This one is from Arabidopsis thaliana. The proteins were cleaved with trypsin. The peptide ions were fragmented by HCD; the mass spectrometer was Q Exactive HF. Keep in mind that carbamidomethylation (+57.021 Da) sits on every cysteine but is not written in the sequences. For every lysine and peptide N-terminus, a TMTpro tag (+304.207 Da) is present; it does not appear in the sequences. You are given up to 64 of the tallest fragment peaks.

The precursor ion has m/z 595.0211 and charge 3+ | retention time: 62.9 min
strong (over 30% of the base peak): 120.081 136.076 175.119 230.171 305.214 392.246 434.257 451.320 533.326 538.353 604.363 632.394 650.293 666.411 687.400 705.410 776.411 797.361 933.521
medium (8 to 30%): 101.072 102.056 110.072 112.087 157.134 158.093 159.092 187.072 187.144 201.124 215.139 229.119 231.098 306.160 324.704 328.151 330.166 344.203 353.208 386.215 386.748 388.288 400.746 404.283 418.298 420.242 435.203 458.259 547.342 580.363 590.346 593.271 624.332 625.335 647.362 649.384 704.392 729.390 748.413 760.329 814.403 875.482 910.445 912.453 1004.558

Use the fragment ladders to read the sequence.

Precursor neutral mass is 1782.041 Da (m/z 595.0211, charge state 3+).

From the C-terminus, the y series, with water plus one proton (19.018) as its origin:
y1 451.320: +432.302 = K(+304.21)
y2 538.353: +87.033 = S
y3 666.411: +128.058 = Q
What is left from the last y ion to MH+: 1116.64 = a gap, not read here

b series read N-terminus first; origin at a proton (1.007):
b1 434.257: +433.250 = E with the terminal +304.21
b2 533.326: +99.069 = V
b3 604.363: +71.037 = A
b4 705.410: +101.047 = T
b6 933.521: +228.111 = a gap that could be D + L/I, or E + V, or M + P
b7 1004.558: +71.037 = A

The complement of y 666.411 lies 113.09 from b 1004.558: L/I

The steps fix EVAT<228.111>ALQSK, where a mass stands for residues that they leave open. Each L may be isoleucine.

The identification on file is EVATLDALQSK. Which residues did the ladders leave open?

228.111: LD, 228.111 by calculation
The peptide's calculated mass is 1782.038 Da.

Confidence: near certain, 99%
Fragment ions: {"y1": 451.32, "y2": 538.35, "y3": 666.41, "y8++": 590.35, "b1": 434.26, "b2": 533.33, "b3": 604.36, "b4": 705.41, "b6": 933.52, "b7": 1004.56, "y3-NH3": 649.38, "y3-H2O++": 324.70, "b4-H2O": 687.40, "TLD internal": 330.17, "Q immonium": 101.07, "E immonium": 102.06, "tag ion": 305.21}